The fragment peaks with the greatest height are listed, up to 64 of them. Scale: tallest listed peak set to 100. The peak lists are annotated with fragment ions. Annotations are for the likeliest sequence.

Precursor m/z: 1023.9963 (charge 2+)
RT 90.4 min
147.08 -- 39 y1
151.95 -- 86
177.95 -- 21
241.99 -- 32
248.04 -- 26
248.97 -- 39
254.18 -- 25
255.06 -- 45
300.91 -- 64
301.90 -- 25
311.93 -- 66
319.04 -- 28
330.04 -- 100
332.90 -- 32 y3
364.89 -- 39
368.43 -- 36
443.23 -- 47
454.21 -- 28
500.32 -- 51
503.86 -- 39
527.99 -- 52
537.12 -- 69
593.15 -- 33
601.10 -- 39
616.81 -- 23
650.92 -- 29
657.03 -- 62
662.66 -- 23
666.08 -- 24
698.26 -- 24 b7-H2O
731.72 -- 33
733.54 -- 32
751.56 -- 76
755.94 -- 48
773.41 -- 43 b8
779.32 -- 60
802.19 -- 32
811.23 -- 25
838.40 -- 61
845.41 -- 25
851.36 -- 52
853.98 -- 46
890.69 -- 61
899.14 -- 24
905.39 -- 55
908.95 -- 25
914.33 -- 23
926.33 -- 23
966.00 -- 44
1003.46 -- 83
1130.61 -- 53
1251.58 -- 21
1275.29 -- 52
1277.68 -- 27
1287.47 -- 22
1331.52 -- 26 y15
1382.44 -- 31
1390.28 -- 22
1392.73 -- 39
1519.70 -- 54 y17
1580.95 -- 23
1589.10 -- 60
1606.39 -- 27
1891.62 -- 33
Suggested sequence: ADLDLTSGPGSDGSVTAVAGEK
Estimated probability: 0.60
Other possibilities: none
Measured neutral mass: 2045.978 Da

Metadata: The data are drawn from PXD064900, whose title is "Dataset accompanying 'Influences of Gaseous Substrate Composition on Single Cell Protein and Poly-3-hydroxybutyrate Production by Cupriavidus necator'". The sample analysed here came from Cupriavidus necator H16. The digestion used trypsin. Instrument of acquisition: Orbitrap Fusion Lumos. Fragment masses are of low resolution, good to about 0.5 m/z.